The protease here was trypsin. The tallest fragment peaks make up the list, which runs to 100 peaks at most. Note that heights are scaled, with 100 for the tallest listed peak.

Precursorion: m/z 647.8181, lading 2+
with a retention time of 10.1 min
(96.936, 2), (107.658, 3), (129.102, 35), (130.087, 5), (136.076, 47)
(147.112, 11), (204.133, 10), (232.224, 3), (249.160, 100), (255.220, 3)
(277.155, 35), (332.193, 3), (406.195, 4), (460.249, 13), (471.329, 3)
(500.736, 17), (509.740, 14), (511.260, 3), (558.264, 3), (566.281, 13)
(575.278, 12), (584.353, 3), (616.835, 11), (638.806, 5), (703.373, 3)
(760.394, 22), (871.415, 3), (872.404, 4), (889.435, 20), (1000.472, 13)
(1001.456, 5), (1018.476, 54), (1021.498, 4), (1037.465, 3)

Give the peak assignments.
y1-H2O (129.102); y1-NH3 (130.087); imm Y (136.076); y1 (147.112); y2 (204.133); a2 (249.160); b2 (277.155); y3 (332.193); b3 (406.195); y4 (460.249); y9-H2O²⁺ (500.736); y9²⁺ (509.740); y10²⁺ (566.281); y5 (575.278); p-H2O²⁺ (638.806); y6 (703.373); y7 (760.394); y8-H2O (871.415); y8-NH3 (872.404); y8 (889.435); y9-H2O (1000.472); y9-NH3 (1001.456); y9 (1018.476)

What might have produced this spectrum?
YIEEGKDQQGK (very high, 99%)